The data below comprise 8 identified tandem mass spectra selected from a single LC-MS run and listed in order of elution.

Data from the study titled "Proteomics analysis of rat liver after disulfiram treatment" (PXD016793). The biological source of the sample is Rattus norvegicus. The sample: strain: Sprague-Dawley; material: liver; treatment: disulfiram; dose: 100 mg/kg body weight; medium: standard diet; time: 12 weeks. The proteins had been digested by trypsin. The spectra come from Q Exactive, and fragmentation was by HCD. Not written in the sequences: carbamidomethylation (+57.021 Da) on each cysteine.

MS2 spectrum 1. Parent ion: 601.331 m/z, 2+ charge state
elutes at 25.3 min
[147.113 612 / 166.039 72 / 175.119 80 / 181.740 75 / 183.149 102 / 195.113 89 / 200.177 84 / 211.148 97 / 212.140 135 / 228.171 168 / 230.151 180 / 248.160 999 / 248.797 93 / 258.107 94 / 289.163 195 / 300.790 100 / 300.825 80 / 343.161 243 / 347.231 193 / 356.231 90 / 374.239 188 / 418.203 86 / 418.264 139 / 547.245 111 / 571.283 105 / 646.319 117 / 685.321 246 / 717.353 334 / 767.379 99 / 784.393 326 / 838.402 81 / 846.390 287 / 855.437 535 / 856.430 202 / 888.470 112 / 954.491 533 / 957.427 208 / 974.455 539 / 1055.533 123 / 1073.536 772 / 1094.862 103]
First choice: KGQQENVAVTK [high]
Formula: C50H88N16O18
Explained intensity: 51%
Bonds covered: 7 of 10
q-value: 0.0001
Taxon: Rattus norvegicus
Observed mass: 1200.647 Da
Peaks accounted for:
- 147.113: y1
- 230.151: y2-18
- 248.160: y2
- 258.107: int QE
- 343.161: b6^2
- 347.231: y3
- 418.264: y4
- 571.283: b5
- 685.321: b6
- 767.379: b7-17
- 784.393: b7
- 838.402: b8-17
- 855.437: b8
- 888.470: y8
- 954.491: b9
- 1055.533: b10
Likely interfering peptide: KVQEAVEENR (2+, m/z 601.31): y1 175.119, b2 228.171, y2 289.163, b3 356.231, y3 418.203, y4 547.245, y6 717.353, y7 846.390, y8 974.455

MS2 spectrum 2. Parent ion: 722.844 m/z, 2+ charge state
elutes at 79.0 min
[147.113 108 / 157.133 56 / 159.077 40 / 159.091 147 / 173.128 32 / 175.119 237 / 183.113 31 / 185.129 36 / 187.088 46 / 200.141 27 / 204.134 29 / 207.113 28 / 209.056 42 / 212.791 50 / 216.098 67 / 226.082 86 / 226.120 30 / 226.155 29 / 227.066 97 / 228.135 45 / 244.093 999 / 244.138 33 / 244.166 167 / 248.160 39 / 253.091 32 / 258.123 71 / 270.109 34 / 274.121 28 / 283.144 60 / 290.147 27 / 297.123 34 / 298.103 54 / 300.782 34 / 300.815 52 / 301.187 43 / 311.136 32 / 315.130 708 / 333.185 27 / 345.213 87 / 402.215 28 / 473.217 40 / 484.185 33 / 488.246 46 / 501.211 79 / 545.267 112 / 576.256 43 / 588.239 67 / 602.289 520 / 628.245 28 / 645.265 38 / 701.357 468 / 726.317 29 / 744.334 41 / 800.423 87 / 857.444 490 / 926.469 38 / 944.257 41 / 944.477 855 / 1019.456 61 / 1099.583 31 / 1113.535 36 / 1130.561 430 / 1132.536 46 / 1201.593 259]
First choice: DQAWSGVVGGPTDR [high]
Formula: C61H93N19O22
Explained intensity: 80%
Bonds covered: 11 of 13
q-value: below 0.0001
Taxon: Rattus norvegicus
Observed mass: 1443.673 Da
Peaks accounted for:
- 159.091: immonium W
- 175.119: y1
- 216.098: a2
- 226.082: b2-18
- 227.066: b2-17
- 244.093: b2
- 258.123: int AW
- 274.121: int WS
- 290.147: y2
- 297.123: b3-18
- 298.103: b3-17
- 315.130: b3
- 473.217: a4
- 484.185: b4-17
- 488.246: y4
- 501.211: b4
- 545.267: y5
- 588.239: b5
- 602.289: y6
- 628.245: b6-17
- 645.265: b6
- 701.357: y7
- 726.317: b7-18
- 744.334: b7
- 800.423: y8
- 857.444: y9
- 926.469: y10-18
- 944.477: y10
- 1113.535: y11-17
- 1130.561: y11
- 1201.593: y12

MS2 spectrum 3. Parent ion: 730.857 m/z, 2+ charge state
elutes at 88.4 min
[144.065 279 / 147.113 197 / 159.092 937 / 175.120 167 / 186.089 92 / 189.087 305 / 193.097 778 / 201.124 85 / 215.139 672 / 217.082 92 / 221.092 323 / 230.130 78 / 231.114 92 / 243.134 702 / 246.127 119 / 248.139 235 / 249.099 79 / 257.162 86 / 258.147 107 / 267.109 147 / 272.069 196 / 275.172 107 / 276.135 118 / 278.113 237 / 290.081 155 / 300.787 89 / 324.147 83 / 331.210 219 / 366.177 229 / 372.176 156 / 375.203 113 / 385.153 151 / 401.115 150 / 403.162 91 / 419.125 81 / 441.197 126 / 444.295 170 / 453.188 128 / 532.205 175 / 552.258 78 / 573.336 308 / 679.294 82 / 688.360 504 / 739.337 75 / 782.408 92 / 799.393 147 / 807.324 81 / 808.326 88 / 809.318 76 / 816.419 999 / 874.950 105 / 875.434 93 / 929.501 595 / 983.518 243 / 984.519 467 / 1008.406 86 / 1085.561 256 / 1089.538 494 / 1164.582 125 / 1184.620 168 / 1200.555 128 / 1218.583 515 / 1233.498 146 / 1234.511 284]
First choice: LEECIQDELGVR [high]
Formula: C60H101N17O23S
Explained intensity: 47%
Bonds covered: 9 of 11
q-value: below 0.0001
Taxon: Rattus norvegicus
Observed mass: 1459.699 Da
Peaks accounted for:
- 175.120: y1
- 215.139: a2
- 243.134: b2
- 257.162: y2-17
- 272.069: int EC-18
- 290.081: int EC
- 331.210: y3
- 372.176: b3
- 385.153: int ECI-18
- 401.115: int EEC-18
- 403.162: int ECI
- 419.125: int EEC
- 444.295: y4
- 532.205: b4
- 573.336: y5
- 688.360: y6
- 799.393: y7-17
- 816.419: y7
- 929.501: y8
- 1089.538: y9
- 1200.555: y10-18
- 1218.583: y10

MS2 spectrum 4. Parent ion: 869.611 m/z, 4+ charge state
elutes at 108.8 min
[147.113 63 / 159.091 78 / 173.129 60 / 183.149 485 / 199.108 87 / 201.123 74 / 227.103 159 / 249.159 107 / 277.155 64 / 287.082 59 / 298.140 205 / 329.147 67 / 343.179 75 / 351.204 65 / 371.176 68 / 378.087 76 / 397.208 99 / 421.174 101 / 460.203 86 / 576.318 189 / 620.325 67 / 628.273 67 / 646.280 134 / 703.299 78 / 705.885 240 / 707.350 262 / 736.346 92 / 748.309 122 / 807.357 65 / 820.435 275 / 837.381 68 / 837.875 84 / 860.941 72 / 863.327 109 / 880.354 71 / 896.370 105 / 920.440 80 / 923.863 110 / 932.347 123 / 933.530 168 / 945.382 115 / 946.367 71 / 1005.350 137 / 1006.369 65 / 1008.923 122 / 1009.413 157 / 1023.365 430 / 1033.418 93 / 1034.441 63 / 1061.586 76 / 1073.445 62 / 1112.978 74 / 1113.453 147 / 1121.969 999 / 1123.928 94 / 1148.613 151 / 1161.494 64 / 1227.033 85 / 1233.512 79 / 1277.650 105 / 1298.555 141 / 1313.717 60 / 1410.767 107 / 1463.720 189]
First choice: LSSGDWGCCPIPEAVCCLDHQHCCPQGFK [high]
Formula: C144H215N43O46S6
Explained intensity: 55%
Bonds covered: 18 of 28
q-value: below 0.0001
Taxon: Rattus norvegicus
Observed mass: 3474.415 Da
Peaks accounted for:
- 147.113: y1
- 159.091: immonium W
- 173.129: a2
- 199.108: int PE-28
- 201.123: b2
- 227.103: int PE
- 277.155: y2-17
- 298.140: int PEA
- 351.204: y3
- 371.176: int CPI
- 378.087: int GCC
- 397.208: int PEAV
- 460.203: b5
- 576.318: y5
- 628.273: b6-18
- 646.280: b6
- 703.299: b7
- 736.346: y6
- 748.309: y18^3
- 863.327: b8
- 896.370: y7
- 923.863: y14^2
- 1005.350: b9-18
- 1008.923: y16^2
- 1023.365: b9
- 1033.418: y8
- 1073.445: y17^2
- 1112.978: y18-18^2
- 1113.453: y18-17^2
- 1121.969: y18^2
- 1161.494: y9
- 1227.033: y20^2
- 1233.512: b11
- 1298.555: y10

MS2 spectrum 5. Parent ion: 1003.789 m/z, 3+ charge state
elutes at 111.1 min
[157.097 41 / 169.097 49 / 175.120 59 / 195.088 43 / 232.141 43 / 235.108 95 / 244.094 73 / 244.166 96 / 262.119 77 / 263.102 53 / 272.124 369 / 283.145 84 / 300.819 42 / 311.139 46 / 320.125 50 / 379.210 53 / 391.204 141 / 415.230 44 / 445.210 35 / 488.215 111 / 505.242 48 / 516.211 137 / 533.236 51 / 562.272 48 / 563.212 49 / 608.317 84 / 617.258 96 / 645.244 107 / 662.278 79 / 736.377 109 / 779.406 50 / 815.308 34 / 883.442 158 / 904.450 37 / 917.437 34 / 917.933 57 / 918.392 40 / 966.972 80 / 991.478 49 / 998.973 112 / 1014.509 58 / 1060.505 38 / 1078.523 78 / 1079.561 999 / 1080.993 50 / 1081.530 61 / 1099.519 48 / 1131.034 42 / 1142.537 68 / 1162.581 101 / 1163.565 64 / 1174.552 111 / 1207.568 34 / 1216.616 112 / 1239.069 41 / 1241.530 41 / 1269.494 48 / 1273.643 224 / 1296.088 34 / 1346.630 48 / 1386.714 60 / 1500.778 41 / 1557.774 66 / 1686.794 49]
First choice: VGDFNESTYYM(+15.99)EGNLGHPVFQTQFGR [high]
Formula: C134H189N35O43S
Explained intensity: 68%
Bonds covered: 20 of 25
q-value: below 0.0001
Taxon: Rattus norvegicus
Observed mass: 3008.345 Da
Peaks accounted for:
- 157.097: b2
- 175.120: y1
- 195.088: int GH
- 232.141: y2
- 235.108: int DF-28
- 244.094: int NE
- 262.119: int FN
- 263.102: int DF
- 272.124: b3
- 320.125: int GDF
- 379.210: y3
- 505.242: a5
- 516.211: b5-17
- 533.236: b5
- 608.317: y5
- 645.244: b6-17
- 662.278: b6
- 736.377: y6
- 779.406: y14^2
- 883.442: y7
- 917.437: y16^2
- 917.933: y16^2 M+1
- 966.972: y17-64^2
- 998.973: y17^2
- 1079.561: y9
- 1131.034: y19^2
- 1174.552: y20^2
- 1216.616: y10
- 1239.069: y21^2
- 1273.643: y11
- 1296.088: y22^2
- 1386.714: y12
- 1500.778: y13
- 1557.774: y14

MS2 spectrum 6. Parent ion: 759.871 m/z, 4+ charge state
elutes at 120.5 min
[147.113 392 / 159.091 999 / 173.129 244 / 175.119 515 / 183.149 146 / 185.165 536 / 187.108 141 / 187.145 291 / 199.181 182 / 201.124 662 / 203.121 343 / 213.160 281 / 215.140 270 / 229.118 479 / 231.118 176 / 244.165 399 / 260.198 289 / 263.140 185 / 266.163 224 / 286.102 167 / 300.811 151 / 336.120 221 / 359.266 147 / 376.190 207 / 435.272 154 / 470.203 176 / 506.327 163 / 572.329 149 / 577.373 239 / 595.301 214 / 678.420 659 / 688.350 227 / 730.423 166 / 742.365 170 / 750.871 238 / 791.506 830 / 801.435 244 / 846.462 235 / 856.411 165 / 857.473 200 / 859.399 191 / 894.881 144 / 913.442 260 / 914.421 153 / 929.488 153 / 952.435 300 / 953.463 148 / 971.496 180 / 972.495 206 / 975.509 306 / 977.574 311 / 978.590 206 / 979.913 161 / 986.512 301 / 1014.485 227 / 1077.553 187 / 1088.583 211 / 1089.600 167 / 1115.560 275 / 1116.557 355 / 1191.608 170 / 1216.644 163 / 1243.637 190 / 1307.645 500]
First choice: HKDGSYSAFGDHDGKGQGNTWLTAFVLK [fairly high]
Formula: C136H198N38O42
Explained intensity: 27%
Bonds covered: 10 of 27
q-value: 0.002
Taxon: Rattus norvegicus
Observed mass: 3035.455 Da
Peaks accounted for:
- 147.113: y1
- 159.091: immonium W
- 260.198: y2
- 266.163: b2
- 359.266: y3
- 506.327: y4
- 577.373: y5
- 678.420: y6
- 791.506: y7
- 801.435: y15-18^2
- 977.574: y8
- 979.913: b19^2
Likely interfering peptide: DLFWKGDKDCTGNFCLFR (3+, m/z 760.35): y1 175.119, b2 229.118, b3 376.190, y3 435.272, y4 595.301, y6 856.411, y7 913.442, y8 1014.485

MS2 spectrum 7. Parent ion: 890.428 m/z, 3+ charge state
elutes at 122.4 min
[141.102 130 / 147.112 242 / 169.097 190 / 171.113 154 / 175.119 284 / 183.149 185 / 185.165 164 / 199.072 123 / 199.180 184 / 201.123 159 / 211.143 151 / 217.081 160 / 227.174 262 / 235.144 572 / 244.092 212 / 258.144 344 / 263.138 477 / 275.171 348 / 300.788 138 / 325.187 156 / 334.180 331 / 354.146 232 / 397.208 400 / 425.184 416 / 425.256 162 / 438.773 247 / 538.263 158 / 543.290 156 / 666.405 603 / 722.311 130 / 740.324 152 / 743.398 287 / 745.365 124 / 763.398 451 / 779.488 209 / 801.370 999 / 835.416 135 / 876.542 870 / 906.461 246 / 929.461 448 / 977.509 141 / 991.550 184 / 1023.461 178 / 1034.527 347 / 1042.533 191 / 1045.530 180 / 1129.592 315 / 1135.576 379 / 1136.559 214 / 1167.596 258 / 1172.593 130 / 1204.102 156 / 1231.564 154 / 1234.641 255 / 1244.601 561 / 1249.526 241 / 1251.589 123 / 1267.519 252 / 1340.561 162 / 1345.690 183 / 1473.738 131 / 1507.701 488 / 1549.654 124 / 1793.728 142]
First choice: EDPAYLHYYDPAGGEDPLGAIHLR [fairly high]
Formula: C121H173N31O38
Explained intensity: 25%
Bonds covered: 8 of 23
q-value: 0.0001
Taxon: Rattus norvegicus
Observed mass: 2668.262 Da
Peaks accounted for:
- 175.119: y1
- 217.081: a2
- 244.092: int GGE
- 325.187: y6-17^2
- 425.256: y3
- 438.773: y8^2
- 666.405: y6
- 745.365: int PAYLHY
- 779.488: y7
- 876.542: y8
- 1204.102: y22-18^2
- 1234.641: y12
- 1249.526: b10-18
- 1267.519: b10
- 1549.654: b14
- 1793.728: b16

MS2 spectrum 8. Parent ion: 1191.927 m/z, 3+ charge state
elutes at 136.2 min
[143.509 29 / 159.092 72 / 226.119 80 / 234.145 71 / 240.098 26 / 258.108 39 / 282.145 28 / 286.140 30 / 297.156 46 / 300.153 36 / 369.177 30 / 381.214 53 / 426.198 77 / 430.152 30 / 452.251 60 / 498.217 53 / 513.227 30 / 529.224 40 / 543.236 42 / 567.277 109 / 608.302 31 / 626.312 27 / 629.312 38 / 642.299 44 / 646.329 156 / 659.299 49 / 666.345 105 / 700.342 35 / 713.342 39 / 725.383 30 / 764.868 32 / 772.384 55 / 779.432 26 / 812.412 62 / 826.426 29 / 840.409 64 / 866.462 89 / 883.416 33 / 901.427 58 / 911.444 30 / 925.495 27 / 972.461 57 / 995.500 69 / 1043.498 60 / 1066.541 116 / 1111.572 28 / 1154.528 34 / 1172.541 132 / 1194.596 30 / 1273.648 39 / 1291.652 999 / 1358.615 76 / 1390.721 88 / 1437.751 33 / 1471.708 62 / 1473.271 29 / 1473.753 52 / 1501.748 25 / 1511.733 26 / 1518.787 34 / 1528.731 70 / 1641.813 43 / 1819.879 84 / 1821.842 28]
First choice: LGGDSTQLEAAEWLGLLGDEQVPQAESIVDAFSK [high]
Formula: C157H245N39O56
Explained intensity: 78%
Bonds covered: 24 of 33
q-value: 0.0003
Observed mass: 3572.759 Da
Peaks accounted for:
- 159.092: immonium W
- 226.119: int PQ
- 234.145: y2
- 240.098: int EQ-18
- 258.108: int EQ
- 286.140: int LGD
- 297.156: int PQA
- 381.214: y3
- 426.198: int PQAE
- 452.251: y4
- 513.227: b6-18
- 567.277: y5
- 626.312: int PQAESI
- 646.329: y12^2
- 659.299: b7
- 666.345: y6
- 772.384: b8
- 779.432: y7
- 866.462: y8
- 883.416: b9-18
- 901.427: b9
- 972.461: b10
- 995.500: y9
- 1043.498: b11
- 1066.541: y10
- 1154.528: b12-18
- 1172.541: b12
- 1194.596: y11
- 1273.648: y12-18
- 1291.652: y12
- 1358.615: b13
- 1390.721: y13
- 1471.708: b14
- 1501.748: y14-17
- 1518.787: y14
- 1528.731: b15
- 1641.813: b16
- 1819.879: y17